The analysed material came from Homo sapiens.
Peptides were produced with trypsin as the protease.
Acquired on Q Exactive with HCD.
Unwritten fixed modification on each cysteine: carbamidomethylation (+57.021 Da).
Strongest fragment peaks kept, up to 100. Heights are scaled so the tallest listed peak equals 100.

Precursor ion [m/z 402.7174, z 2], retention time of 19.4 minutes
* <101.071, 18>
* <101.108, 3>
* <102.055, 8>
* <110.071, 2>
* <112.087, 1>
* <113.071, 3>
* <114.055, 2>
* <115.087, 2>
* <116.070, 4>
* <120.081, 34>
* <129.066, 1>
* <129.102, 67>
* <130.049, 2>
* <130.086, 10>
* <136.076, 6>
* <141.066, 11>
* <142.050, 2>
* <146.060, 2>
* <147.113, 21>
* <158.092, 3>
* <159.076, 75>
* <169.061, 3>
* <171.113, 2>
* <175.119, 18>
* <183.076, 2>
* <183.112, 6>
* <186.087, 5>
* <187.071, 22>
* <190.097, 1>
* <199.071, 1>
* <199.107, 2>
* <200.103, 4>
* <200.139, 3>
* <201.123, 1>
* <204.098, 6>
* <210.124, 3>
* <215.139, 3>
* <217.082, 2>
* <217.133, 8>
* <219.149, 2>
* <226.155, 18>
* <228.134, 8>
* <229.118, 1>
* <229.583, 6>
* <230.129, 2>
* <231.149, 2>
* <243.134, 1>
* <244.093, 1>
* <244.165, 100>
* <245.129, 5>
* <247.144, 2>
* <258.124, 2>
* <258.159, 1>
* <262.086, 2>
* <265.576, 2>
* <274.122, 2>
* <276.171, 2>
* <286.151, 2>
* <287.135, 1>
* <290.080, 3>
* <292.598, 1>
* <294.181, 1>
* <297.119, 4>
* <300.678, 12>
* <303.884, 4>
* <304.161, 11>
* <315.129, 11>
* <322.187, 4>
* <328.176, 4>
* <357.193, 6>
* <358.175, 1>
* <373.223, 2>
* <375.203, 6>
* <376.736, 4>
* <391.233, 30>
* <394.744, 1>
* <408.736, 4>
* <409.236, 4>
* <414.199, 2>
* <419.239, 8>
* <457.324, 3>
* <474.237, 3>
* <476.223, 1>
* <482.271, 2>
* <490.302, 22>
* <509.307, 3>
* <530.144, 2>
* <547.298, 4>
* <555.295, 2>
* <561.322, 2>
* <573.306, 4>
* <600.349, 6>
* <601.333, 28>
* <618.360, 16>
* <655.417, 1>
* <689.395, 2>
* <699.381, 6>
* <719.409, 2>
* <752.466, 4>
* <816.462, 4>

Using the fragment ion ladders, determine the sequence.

Precursor (2+) at m/z 402.7174: neutral mass 803.420 Da.

Start at 19.018 (water plus a proton) and follow the y series from the C-terminus:
y1 147.113: +128.095 = K
y2 244.165: +97.052 = P
y3 391.233: +147.068 = F
y4 490.302: +99.069 = V
y5 618.360: +128.058 = Q
y6 689.395: +71.035 = A
Whole peptide (MH+) minus the last y ion: 115.03 = D

We read the b series from the N-terminus, starting from a proton (1.007):
b? 187.071: +186.064 = a gap that could be W, or A + D, or E + G
b? 315.129: +128.058 = Q
b? 414.199: +99.070 = V
From: last b ion; to: whole peptide (MH+ - H2O); difference: 372.22 = an unresolved gap

Match = DAQVFPK, mass (calc.) = 803.418 Da.

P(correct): 99%
Annotated peaks: 147.113 (y_1), 244.165 (y_2), 391.233 (y_3), 490.302 (y_4), 618.360 (y_5), 689.395 (y_6), 187.071 (b_2), 315.129 (b_3), 414.199 (b_4), 129.102 (y_1-H2O), 130.086 (y_1-NH3), 226.155 (y_2-H2O), 373.223 (y_3-H2O), 601.333 (y_5-NH3), 169.061 (b_2-H2O), 297.119 (b_3-H2O), 159.076 (a_2), 287.135 (a_3), 200.103 (internal-AQ), 200.139 (internal-QV-CO), 217.133 (internal-FP-CO), 219.149 (internal-VF-CO), 228.134 (internal-QV), 245.129 (internal-FP), 247.144 (internal-VF), 375.203 (internal-QVF), 101.071 (imm. Q), 101.108 (imm. K), 120.081 (imm. F)